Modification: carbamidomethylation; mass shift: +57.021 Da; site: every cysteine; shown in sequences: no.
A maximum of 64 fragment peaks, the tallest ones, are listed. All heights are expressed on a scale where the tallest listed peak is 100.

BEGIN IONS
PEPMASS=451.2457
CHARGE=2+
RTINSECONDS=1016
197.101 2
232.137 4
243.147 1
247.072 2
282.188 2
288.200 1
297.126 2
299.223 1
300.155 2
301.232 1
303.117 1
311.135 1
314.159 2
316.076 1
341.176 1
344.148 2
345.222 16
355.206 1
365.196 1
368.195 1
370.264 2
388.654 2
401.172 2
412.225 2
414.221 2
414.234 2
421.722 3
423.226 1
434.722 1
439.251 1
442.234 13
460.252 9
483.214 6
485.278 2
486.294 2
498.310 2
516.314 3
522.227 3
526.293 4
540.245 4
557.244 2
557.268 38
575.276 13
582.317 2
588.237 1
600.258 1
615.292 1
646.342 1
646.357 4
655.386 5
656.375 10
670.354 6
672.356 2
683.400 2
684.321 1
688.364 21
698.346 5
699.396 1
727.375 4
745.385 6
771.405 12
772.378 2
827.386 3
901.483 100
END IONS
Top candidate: GRIDDIGR
Reliability: very high
Lower-ranked matches: none in contention
Modified residues: none; Chemical formula: C36H64N14O13; Theoretical neutral mass: 900.4777 Da; Bonds covered: 6 of 7; Taxon: Caulobacter vibrioides; Residues whose order the peaks leave open: G1-R2
Peaks accounted for:
b2-NH3 197.101
y2 232.137
a3 299.223
int. IDD 344.148
y3 345.222
y7-NH3++ 414.221
b4 442.234
y4 460.252
b5-NH3 540.245
b5 557.268
y5 575.276
b6 670.354
y6 688.364
b7 727.375
precursor 901.483

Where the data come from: Taxonomy: Caulobacter vibrioides NA1000. Conditions of this sample: strain: NA1000; material: whole cells. The protease used was trypsin. Spectrometer: timsTOF Pro.